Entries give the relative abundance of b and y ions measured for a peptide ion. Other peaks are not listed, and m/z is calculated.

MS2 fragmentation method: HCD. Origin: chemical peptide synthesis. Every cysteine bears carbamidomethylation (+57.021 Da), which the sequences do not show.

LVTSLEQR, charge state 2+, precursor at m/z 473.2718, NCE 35
175.119 42 y1
213.160 27 b2
303.178 17 y2
432.220 10 y3
545.304 16 y4
632.336 25 y5
733.384 100 y6
832.452 13 y7

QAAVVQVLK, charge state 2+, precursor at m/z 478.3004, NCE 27
147.113 15 y1
200.103 13 b2
260.197 15 y2
271.140 6 b3
293.700 2 y5^2
343.234 7 y6^2
359.265 11 y3
370.208 2 b4
378.753 3 y7^2
414.271 1 y8^2
487.324 30 y4
586.392 100 y5
597.336 1 b6
685.461 26 y6
696.404 1 b7
756.498 42 y7
809.488 1 b8
827.535 8 y8

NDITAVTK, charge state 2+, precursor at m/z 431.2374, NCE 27
147.113 9 y1
230.077 42 b2
248.160 25 y2
260.160 2 y5^2
316.703 1 y6^2
343.161 12 b3
347.229 16 y3
418.266 23 y4
444.209 2 b4
519.314 100 y5
632.398 53 y6
747.425 18 y7

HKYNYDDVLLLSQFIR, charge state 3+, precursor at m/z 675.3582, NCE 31
175.119 16 y1
266.161 4 b2
288.203 6 y2
382.227 3 y6^2
411.182 9 b6^2
429.224 3 b3
435.271 14 y3
438.769 3 y7^2
468.696 43 b7^2
518.230 40 b8^2
543.267 5 b4
563.330 19 y4
574.772 33 b9^2
631.314 14 b10^2
650.362 100 y5
706.331 5 b5
763.446 92 y6
821.358 9 b6
876.530 70 y7
936.385 13 b7
989.614 34 y8
1035.453 23 b8
1148.537 20 b9
1203.710 3 y10
1261.621 8 b10

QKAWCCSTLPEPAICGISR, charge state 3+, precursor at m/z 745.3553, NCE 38
175.119 12 y1
262.151 5 y2
328.198 4 b3
432.257 15 y4
437.234 18 y8^2
592.287 28 y5
674.308 6 b5
705.371 25 y6
776.408 22 y7
873.461 100 y8
1002.504 8 y9
1022.418 2 b8
1099.556 58 y10

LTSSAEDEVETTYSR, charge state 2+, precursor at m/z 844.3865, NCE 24
175.119 7 y1
215.139 38 b2
262.151 24 y2
302.171 4 b3
389.203 8 b4
425.214 32 y3
460.240 19 b5
526.262 35 y4
589.283 17 b6
614.770 2 y10^2
627.310 60 y5
650.289 6 y11^2
693.805 6 y12^2
704.310 15 b7
737.321 45 y13^2
756.352 100 y6
787.844 22 y14^2
833.352 15 b8
855.421 63 y7
932.421 13 b9
984.463 37 y8
1061.463 11 b10
1099.490 88 y9
1162.511 4 b11
1228.533 93 y10
1263.559 3 b12
1299.570 43 y11
1386.602 31 y12
1426.622 1 b13
1473.634 52 y13
1513.654 1 b14
1574.682 3 y14

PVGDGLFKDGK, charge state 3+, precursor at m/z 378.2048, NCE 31
147.113 17 y1
197.128 26 b2
204.134 100 y2
224.132 3 y4^2
254.150 9 b3
297.666 18 y5^2
319.161 74 y3
354.208 6 y6^2
369.177 22 b4
382.719 28 y7^2
426.198 34 b5
440.232 15 y8^2
447.256 58 y4
465.240 9 b9^2
468.743 50 y9^2
518.277 25 y10^2
539.282 12 b6
594.325 93 y5
686.351 1 b7
707.409 8 y6
764.430 28 y7
879.457 10 y8
936.479 32 y9

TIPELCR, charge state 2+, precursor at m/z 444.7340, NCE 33
175.119 8 y1
215.139 13 b2
335.150 3 y2
337.668 100 y5^2
448.234 25 y3
577.276 25 y4
674.329 81 y5

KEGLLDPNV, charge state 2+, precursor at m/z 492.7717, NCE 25
118.086 18 y1
232.129 7 y2
258.145 2 b2
315.166 1 b3
328.684 2 b6^2
329.182 47 y3
377.211 8 b7^2
428.250 7 b4
434.232 10 b8^2
444.209 18 y4
541.334 30 b5
557.293 2 y5
656.361 100 b6
670.377 1 y6
727.398 1 y7
753.414 9 b7
856.441 1 y8
867.457 47 b8